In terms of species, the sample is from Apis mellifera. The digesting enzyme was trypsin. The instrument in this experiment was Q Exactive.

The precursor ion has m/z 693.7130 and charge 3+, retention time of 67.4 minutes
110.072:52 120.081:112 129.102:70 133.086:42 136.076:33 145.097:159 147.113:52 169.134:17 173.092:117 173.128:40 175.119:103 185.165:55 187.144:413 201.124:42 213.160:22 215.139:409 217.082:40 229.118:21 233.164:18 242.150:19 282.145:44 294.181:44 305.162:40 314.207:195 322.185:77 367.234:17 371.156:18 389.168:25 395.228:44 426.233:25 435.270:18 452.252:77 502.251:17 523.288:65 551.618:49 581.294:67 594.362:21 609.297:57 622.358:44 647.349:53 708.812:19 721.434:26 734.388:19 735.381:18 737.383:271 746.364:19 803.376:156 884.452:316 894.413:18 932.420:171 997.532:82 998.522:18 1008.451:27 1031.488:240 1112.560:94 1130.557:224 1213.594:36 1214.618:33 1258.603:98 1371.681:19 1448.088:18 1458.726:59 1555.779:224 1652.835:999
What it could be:
#1 TIVIPPSLQVVEGHSAEFR, 99%
Mods: none; Elemental formula: C94H151N25O28; Matched intensity: 68%; Backbone bonds with an ion: 15 of 18; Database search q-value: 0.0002; Source protein: Basement membrane-specific heparan sulfate proteoglycan core protein isoform X32 (LOC409722, A0A7M7MMJ1); Residues: 2395-2413; Measured neutral mass: 2078.117 Da; Residues whose order the peaks leave open: T1-I2, S15-E17
Assigned peaks:
110.072 52 immonium H
120.081 112 immonium F
129.102 70 n/a
133.086 42 n/a
136.076 33 n/a
145.097 159 n/a
147.113 52 n/a
169.134 17 n/a
173.092 117 n/a
173.128 40 SL-CO internal
175.119 103 y1
185.165 55 IV-CO internal
187.144 413 a2
201.124 42 SL internal
213.160 22 IV internal
215.139 409 b2
217.082 40 n/a
229.118 21 VE internal
233.164 18 n/a
242.150 19 LQ internal
282.145 44 PPS internal
294.181 44 n/a
305.162 40 y2-NH3
314.207 195 b3
322.185 77 y2
367.234 17 n/a
371.156 18 n/a
389.168 25 n/a
395.228 44 IPPS internal
426.233 25 PSLQ internal
435.270 18 n/a
452.252 77 n/a
502.251 17 n/a
523.288 65 PPSLQ internal
551.618 49 n/a
581.294 67 n/a
594.362 21 n/a
609.297 57 y5
622.358 44 PPSLQV internal
647.349 53 n/a
708.812 19 n/a
721.434 26 n/a
734.388 19 n/a
735.381 18 n/a
737.383 271 n/a
746.364 19 y6
803.376 156 y7
884.452 316 n/a
894.413 18 n/a
932.420 171 y8
997.532 82 n/a
998.522 18 n/a
1008.451 27 n/a
1031.488 240 y9
1112.560 94 n/a
1130.557 224 y10
1213.594 36 n/a
1214.618 33 n/a
1258.603 98 y11
1371.681 19 y12
1448.088 18 n/a
1458.726 59 y13
1555.779 224 y14
1652.835 999 y15